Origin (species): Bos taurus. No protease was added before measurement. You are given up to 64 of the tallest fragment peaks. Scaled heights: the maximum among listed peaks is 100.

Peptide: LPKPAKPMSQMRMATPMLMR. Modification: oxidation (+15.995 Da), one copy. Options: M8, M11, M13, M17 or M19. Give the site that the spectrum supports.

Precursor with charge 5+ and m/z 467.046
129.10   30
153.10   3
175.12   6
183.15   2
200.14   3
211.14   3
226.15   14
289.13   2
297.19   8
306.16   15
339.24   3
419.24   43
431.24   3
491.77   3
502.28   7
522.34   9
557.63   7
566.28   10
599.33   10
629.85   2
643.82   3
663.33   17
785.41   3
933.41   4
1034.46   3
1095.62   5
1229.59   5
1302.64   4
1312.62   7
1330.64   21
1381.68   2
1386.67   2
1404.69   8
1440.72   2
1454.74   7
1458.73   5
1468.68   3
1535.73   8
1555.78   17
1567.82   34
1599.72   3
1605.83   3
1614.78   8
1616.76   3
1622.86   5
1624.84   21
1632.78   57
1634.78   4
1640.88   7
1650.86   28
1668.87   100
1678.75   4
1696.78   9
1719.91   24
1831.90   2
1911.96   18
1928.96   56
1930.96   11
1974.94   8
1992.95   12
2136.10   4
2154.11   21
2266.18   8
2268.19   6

A modification at M17 accounts for y2+ at 306.16 and y3+ at 419.24, whereas one at M19 does not. y5+ at 663.33, b14+ at 1567.82 and b15+ at 1668.87 will fit M17 but will not fit M13. ion(s): y5+ at 663.33, b14+ at 1567.82 and b15+ at 1668.87 | fits: M17 | does not fit: M11. LPKPAKPMSQMRMATPM(+15.99)LMR, with M17 as the site.

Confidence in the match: 0.99
Explained peaks:
m/z 175.12: y1+
m/z 183.15: a2+
m/z 211.14: b2+
m/z 289.13: y2-NH3+
m/z 297.19: internal-KPA
m/z 306.16: y2+
m/z 339.24: b3+
m/z 419.24: y3+
m/z 502.28: y4-CH4SO+
m/z 522.34: internal-PKPAK
m/z 566.28: y4+
m/z 599.33: y5-CH4SO+
m/z 663.33: y5+
m/z 1404.69: y12-CH4SO+
m/z 1468.68: y12+
m/z 1535.73: y13-CH4SO+
m/z 1567.82: b14+
m/z 1599.72: y13+
m/z 1632.78: y14-CH4SO+
m/z 1640.88: a15+
m/z 1650.86: b15-H2O+
m/z 1668.87: b15+
m/z 1678.75: y14-H2O+
m/z 1696.78: y14+
m/z 1928.96: y17-CH4SO+
m/z 1974.94: y17-H2O+
m/z 1992.95: y17+
m/z 2154.11: y19-CH4SO+